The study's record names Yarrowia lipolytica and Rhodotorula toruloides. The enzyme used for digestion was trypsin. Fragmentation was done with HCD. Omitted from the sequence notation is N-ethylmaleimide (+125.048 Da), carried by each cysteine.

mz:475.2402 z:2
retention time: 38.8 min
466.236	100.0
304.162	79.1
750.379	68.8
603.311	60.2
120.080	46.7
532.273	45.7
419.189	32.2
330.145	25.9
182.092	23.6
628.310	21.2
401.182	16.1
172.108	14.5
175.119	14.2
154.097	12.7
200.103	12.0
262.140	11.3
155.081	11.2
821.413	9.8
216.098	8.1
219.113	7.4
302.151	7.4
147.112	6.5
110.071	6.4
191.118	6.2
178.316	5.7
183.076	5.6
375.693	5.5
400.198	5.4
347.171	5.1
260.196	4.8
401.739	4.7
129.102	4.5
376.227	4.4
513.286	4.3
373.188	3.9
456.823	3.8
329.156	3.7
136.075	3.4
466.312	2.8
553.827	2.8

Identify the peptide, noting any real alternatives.
QAFALDER, 0.99

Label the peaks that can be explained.
466.236: precursor-H2O(2+), 304.162: y2, 750.379: y6, 603.311: y5, 120.080: imm. F, 532.273: y4, 419.189: y3, 330.145: b3-NH3, 182.092: b2-H2O, 628.310: b6-H2O, 401.182: b4-NH3, 172.108: a2, 175.119: y1, 200.103: b2, 821.413: y7, 219.113: int AF, 191.118: int AF-CO, 183.076: b2-NH3, 375.693: y6(2+), 400.198: b4-H2O, 347.171: b3, 513.286: b5-H2O